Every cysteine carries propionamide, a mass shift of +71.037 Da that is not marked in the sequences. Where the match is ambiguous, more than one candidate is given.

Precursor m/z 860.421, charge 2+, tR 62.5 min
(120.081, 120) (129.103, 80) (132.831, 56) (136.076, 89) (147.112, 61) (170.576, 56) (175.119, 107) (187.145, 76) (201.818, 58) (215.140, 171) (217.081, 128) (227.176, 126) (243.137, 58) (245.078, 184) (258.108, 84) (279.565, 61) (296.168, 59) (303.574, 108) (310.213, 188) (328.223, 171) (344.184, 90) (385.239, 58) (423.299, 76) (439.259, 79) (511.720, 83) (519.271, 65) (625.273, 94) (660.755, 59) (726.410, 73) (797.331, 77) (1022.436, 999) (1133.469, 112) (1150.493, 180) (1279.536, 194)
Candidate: LLTLEQPQGDSMMTR
Probability: 0.99
Chemical formula: C71H122N20O25S2
Explained intensity: 64%
Cleavages seen: 8 of 14
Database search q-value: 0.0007
Taxon: Bos taurus
Residues whose order the peaks leave open: P7-Q8, G9-D10, S11-T14
Fragment matches: 175.119 (y1); 187.145 (int LT-CO); 215.140 (int LT); 227.176 (b2); 258.108 (int EQ); 310.213 (b3-H2O); 328.223 (b3); 423.299 (b4-H2O); 511.720 (y9++); 625.273 (y5); 797.331 (y7); 1022.436 (y9); 1133.469 (y10-NH3); 1150.493 (y10); 1279.536 (y11)

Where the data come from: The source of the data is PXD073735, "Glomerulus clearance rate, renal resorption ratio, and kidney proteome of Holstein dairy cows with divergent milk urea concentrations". Sample source (organism): Bos taurus. The sample: strain: German Holstein; material: kidney cortex and medulla; medium: total mixed ration, 15% crude protein. Digestion protease: trypsin. Analysis was carried out on Q Exactive HF.